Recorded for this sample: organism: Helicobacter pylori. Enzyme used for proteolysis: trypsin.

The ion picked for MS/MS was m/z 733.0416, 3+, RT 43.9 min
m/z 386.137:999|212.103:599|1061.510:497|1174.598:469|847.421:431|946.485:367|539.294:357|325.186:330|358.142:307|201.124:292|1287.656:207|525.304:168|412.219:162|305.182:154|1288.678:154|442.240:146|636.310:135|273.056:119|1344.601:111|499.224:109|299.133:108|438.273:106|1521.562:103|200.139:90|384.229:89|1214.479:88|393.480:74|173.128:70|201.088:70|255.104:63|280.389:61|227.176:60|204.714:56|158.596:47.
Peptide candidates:
  C(pyrocam)ELLSPNILIDVGHNPHSAK 0.75
  something unlisted 0.25
Fragment assignments: y3 305.182, y4 442.240, y5 539.294, y8 847.421, y9 946.485, y10 1061.510, y11 1174.598, b2 273.056, b3 386.137, b4 499.224, y2-H2O 200.139, y2-NH3 201.124, y6-NH3 636.310, a3 358.142, int(PN) 212.103, int(LL) 227.176, int(SPN) 299.133, int(PNI) 325.186, int(LSPN) 412.219, int(PNIL) 438.273